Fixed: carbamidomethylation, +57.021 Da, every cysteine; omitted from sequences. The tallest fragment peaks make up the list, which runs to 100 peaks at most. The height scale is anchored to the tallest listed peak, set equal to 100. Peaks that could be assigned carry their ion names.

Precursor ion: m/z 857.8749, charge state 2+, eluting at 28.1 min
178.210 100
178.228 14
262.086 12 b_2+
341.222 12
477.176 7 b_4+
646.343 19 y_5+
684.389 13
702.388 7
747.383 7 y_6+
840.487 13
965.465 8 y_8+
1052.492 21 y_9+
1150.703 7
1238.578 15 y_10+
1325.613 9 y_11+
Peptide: TCQSWSSMTPHQHK
Est. probability: 99%
Modifications: only the fixed ones; Error: +0.1 ppm; Intensity explained: 37%; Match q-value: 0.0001; Protein: Apolipoprotein(a) (LPA, P14417); Taxon: Macaca mulatta; Order not fixed by the main ion series: T1-C2, S7-M8, P10-K14

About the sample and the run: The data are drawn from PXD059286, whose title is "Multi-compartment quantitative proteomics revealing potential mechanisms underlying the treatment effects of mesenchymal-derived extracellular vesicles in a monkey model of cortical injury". Organism(s): Macaca mulatta. Aged female rhesus monkeys received a cortical injury to the hand area of primary motor cortex and were given intravenous vehicle (PBS) or mesenchymal stromal cell-derived extracellular vesicles; brain tissue, CSF and plasma proteomes were profiled over time. These runs are depleted plasma collected 14 days after injury, before the second infusion, from six monkeys. The sample: material: depleted plasma; health: cortical injury of primary motor cortex; time: 14 days after injury (before second infusion). The protease here was trypsin. MS2 spectra: HCD, acquired on Orbitrap Fusion Lumos.